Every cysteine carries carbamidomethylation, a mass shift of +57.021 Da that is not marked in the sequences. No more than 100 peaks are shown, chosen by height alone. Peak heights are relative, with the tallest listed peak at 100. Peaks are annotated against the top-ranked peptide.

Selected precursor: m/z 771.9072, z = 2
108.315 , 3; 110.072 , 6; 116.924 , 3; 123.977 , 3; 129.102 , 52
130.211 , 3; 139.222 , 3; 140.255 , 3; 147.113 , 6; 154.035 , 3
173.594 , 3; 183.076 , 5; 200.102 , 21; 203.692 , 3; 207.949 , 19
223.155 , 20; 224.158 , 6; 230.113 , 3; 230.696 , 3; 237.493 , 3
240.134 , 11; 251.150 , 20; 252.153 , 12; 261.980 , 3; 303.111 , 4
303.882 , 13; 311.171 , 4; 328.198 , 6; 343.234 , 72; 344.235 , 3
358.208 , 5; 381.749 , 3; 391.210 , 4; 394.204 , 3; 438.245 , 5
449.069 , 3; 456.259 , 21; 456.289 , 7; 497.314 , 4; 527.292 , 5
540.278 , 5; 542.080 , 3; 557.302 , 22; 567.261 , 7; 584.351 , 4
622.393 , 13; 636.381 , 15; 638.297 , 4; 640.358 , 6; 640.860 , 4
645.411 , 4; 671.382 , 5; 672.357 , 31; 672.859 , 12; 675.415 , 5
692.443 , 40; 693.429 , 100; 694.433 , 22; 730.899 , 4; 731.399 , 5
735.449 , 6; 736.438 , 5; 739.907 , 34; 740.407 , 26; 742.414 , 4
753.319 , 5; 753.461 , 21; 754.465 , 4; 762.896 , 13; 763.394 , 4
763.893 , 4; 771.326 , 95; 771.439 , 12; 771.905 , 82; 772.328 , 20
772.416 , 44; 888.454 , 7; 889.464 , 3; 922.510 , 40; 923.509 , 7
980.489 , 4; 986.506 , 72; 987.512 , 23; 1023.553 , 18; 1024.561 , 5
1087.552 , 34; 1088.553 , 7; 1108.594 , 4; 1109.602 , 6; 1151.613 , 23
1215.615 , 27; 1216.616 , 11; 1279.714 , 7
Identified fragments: y1 at 147.113, y4 at 497.314, y5 at 584.351, y6 at 671.382, y7 at 742.414, y9 at 986.506, y10 at 1087.552, y11 at 1215.615, y12++ at 672.357, b2 at 200.102, b3 at 328.198, b4 at 456.259, b5 at 557.302, y1-H2O at 129.102, y9-CH4SO at 922.510, y10-CH4SO at 1023.553, y11-CH4SO at 1151.613, y12-CH4SO at 1279.714, y12-CH4SO++ at 640.358, b2-NH3 at 183.076, b3-NH3 at 311.171, b4-H2O at 438.245, b5-NH3 at 540.278, parent-CH4SO++ at 739.907, parent-H2O++ at 762.896, parent++ at 771.905, internal KQT at 358.208, y12-CH4SO++ iso1 at 640.860, y12++ iso1 at 672.859, parent-CH4SO++ iso1 at 740.407, parent-H2O++ iso1 at 763.394, parent-H2O++ iso2 at 763.893, y9-CH4SO iso1 at 923.509, y9 iso1 at 987.512, y10-CH4SO iso1 at 1024.561, y10 iso1 at 1088.553, y11 iso1 at 1216.616
Leading candidate: AQKQTPM(ox)ASSPRPK (0.99)
Modified residues: oxidation on M7; Chemical formula: C64H111N21O21S; Theoretical neutral mass: 1541.7984 Da; Bond coverage: 9 of 13; From protein: Heterochromatin protein 1-binding protein 3 (HP1BP3, Q5SSJ5); Protein positions: 147-160; Organism: Homo sapiens; Residues whose order the peaks leave open: A1-Q2, P6-M7, P11-P13

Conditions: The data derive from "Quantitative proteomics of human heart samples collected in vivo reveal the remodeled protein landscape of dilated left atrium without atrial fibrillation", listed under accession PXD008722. Sample from Homo sapiens. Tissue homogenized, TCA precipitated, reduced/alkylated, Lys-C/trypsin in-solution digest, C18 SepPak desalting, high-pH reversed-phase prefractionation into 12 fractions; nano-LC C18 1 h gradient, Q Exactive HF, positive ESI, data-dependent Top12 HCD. The sample: material: right atrium biopsy; clinical group: mitral valve regurgitation; fraction: 1. Enzymatic digestion was performed using trypsin. Peptides were fragmented with HCD.